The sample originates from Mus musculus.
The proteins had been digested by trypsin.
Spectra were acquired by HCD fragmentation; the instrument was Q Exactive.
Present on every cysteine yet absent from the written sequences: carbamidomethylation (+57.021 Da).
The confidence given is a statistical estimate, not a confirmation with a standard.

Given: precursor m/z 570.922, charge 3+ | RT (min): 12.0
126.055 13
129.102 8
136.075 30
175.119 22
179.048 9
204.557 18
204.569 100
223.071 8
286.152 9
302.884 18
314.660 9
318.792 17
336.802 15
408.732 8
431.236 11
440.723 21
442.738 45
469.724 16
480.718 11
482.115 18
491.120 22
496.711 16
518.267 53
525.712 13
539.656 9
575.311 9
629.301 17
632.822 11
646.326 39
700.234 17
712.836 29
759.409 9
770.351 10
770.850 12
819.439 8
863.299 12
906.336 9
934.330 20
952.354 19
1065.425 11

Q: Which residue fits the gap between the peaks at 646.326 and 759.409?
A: Observed difference: 113.083. Matching residue: leucine or isoleucine (L/I). Residue mass: 113.084.

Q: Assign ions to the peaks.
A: 136.075 = Y immonium; 175.119 = y(1); 286.152 = y(2)-NH3; 314.660 = y(5)-H2O++; 431.236 = y(3); 518.267 = y(4); 575.311 = y(9)++; 629.301 = y(5)-NH3; 632.822 = y(10)++; 646.326 = y(5); 700.234 = b(5)-H2O; 712.836 = y(11)++; 759.409 = y(6); 770.351 = y(12)++; 770.850 = y(12)++ iso1; 863.299 = b(6)-H2O; 934.330 = b(7)-H2O; 952.354 = b(7); 1065.425 = b(8)

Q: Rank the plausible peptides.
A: (ac)-EDCDRYALQSQQR
Confidence: 0.85

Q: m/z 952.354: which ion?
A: m/z 952.354 is assigned as b(7), that is, the first 7 residues (EDCDRYA), charge 1+.